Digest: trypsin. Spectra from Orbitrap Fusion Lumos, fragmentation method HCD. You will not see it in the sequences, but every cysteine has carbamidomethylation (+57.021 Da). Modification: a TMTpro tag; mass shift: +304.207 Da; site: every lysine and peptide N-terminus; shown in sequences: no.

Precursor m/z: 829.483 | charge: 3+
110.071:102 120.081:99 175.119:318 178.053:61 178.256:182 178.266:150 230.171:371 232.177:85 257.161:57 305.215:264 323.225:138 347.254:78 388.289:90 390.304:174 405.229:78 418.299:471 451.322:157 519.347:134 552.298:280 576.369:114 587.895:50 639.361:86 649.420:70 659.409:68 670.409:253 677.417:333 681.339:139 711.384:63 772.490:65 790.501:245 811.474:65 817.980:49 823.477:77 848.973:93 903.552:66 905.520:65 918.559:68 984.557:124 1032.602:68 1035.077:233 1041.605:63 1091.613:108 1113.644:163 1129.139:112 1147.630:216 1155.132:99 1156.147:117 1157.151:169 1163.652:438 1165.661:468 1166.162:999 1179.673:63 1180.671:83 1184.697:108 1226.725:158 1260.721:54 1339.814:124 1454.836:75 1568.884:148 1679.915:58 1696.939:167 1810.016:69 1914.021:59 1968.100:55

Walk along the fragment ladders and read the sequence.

At charge 3+, a precursor m/z of 829.483 gives a neutral mass of 2485.427 Da.

The y-ion series, read from the C-terminus, with a start of 19.018 (water plus a proton):
y1 175.119: +156.101 = R
y3 405.229: +230.110 = a gap that fits E + T, or M + V (order open)
y4 552.298: +147.069 = F
y5 681.339: +129.041 = E
y6 1113.644: +432.305 = K(+304.21)
y7 1226.725: +113.081 = L/I
y8 1339.814: +113.089 = L/I
y9 1454.836: +115.022 = D
y10 1568.884: +114.048 = N
y11 1696.939: +128.055 = Q
y12 1810.016: +113.077 = L/I
y14 1968.100: +158.084 = a gap that fits A + S, or G + T (order open)
Step from the final y ion to the whole peptide (MH+): 518.33 = a gap that fits L/I + T, after taking off the terminal +304.21 (order open)

b ladder as read from the N-terminus, with a proton (1.007) as the base:
b1 418.299: +417.292 = L/I with the terminal +304.21
b2 519.347: +101.048 = T
b3 576.369: +57.022 = G
b4 677.417: +101.048 = T
b5 790.501: +113.084 = L/I
b6 918.559: +128.058 = Q
b7 1032.602: +114.043 = N
b8 1147.630: +115.028 = D
b9 1260.721: +113.091 = L/I

Combined: LTGTLQNDLLKEF(230.110 Da)R. These steps give only the mass of each gap. L = Leu or Ile.

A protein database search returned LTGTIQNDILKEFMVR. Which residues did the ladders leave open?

MV weighs 230.109, for the gap of 230.110.
The peptide's calculated mass is 2485.422 Da.

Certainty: firm, 99%
Ions assigned:
120.081 immonium F
175.119 y(1)
257.161 y(2)-NH3
305.215 whole tag
390.304 a(1)
405.229 y(3)
418.299 b(1)
519.347 b(2)
552.298 y(4)
576.369 b(3)
649.420 a(4)
659.409 b(4)-H2O
670.409 y(8)^2+
677.417 b(4)
681.339 y(5)
772.490 b(5)-H2O
790.501 b(5)
823.477 precursor-H2O^3+
848.973 y(11)^2+
903.552 b(11)^2+
905.520 y(12)^2+
918.559 b(6)
984.557 y(14)^2+
1032.602 b(7)
1035.077 y(15)^2+
1041.605 b(13)^2+
1113.644 y(6)
1147.630 b(8)
1226.725 y(7)
1260.721 b(9)
1339.814 y(8)
1454.836 y(9)
1568.884 y(10)
1679.915 y(11)-NH3
1696.939 y(11)
1810.016 y(12)
1968.100 y(14)